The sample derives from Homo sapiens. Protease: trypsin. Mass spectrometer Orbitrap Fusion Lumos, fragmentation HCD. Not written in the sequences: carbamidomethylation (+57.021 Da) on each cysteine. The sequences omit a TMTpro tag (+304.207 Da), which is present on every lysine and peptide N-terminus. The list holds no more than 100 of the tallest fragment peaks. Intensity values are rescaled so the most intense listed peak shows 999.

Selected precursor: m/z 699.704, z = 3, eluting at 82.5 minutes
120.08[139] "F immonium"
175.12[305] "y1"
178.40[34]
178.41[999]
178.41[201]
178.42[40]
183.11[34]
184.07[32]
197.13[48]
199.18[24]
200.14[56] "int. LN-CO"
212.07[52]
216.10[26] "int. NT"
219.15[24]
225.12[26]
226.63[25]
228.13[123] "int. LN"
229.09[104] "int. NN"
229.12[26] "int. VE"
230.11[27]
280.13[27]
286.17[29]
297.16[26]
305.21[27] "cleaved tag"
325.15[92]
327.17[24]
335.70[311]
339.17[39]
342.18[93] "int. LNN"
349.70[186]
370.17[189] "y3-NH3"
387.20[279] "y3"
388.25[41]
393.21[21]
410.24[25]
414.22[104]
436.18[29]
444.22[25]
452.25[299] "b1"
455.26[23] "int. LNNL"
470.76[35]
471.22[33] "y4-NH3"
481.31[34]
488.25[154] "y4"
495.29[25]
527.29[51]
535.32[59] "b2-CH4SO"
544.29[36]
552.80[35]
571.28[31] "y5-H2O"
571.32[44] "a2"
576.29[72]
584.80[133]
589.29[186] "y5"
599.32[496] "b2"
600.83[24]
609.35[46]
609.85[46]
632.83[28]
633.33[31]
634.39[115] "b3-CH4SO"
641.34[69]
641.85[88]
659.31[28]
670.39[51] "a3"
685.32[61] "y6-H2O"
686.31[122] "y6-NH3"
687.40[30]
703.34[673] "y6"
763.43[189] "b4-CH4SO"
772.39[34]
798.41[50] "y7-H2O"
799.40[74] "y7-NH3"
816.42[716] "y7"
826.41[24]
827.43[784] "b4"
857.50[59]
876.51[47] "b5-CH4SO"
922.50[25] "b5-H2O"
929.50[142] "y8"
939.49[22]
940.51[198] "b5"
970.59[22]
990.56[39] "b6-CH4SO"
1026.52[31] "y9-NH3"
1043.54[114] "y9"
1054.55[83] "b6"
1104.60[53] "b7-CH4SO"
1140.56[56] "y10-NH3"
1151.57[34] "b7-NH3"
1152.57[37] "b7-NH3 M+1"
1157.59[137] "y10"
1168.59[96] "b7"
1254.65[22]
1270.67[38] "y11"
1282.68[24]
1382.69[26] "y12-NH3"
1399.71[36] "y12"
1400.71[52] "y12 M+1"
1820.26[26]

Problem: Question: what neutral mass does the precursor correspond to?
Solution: Neutral mass = 3 × (m/z − 1.00728) = 2096.090 Da.

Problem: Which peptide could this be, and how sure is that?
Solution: M(ox)FVELNNLLNTTPDR
Certainty: firm, 99%

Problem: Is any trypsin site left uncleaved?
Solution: There are none.

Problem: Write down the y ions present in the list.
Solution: y1, y3, y4, y5, y6, y7, y8, y9, y10, y11 and y12.

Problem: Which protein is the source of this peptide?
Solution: Elongator complex protein 6 (ELP6, Q0PNE2), residues 1 to 15.